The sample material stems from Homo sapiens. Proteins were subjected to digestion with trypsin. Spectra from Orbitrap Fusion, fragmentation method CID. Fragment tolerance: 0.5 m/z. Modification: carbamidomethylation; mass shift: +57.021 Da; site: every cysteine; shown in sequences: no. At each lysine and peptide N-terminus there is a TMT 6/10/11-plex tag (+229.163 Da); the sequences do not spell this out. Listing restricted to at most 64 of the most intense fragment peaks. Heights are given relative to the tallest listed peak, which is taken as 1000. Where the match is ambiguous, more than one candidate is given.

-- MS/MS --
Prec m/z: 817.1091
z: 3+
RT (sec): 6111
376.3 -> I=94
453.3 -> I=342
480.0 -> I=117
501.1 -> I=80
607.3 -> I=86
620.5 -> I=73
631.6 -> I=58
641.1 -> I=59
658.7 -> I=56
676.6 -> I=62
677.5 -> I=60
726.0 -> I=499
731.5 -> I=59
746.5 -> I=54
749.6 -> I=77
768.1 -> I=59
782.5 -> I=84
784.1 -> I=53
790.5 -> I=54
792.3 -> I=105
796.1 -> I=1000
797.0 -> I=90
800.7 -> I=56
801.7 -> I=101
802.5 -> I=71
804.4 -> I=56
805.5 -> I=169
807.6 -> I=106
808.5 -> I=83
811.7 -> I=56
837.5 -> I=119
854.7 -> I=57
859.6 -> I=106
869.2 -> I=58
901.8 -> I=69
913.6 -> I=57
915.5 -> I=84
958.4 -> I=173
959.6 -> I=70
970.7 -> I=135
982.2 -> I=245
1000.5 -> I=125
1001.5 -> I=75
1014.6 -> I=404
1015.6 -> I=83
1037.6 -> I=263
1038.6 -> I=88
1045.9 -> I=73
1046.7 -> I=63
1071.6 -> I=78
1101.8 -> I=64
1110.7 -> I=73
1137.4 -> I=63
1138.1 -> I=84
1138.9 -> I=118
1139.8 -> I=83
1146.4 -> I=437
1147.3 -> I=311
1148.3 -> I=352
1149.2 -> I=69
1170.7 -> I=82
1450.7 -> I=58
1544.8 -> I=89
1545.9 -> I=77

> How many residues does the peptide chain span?
18 residues long.

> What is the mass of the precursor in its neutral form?
The value is 2448.305 Da, the product of (m/z − 1.00728) and 3.

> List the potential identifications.
EQGSNNVIVTSADREMLK
ID confidence: almost certain

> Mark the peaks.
{"376.3": "y1", "453.3": "y5(2+)", "480.0": "b7(2+)", "607.3": "y14(3+)", "620.5": "y3", "731.5": "y4-H2O", "746.5": "y11(2+)", "749.6": "y4", "796.1": "y12(2+)", "859.6": "b6", "915.5": "b15(2+)", "958.4": "b7", "959.6": "b7 isotope", "982.2": "y16(2+)", "1071.6": "b8", "1170.7": "b9", "1544.8": "b13", "1545.9": "b13 isotope"}

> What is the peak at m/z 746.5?
At m/z 746.5: y11(2+), corresponding to the last 11 residues (IVTSADREMLK), charge 2+.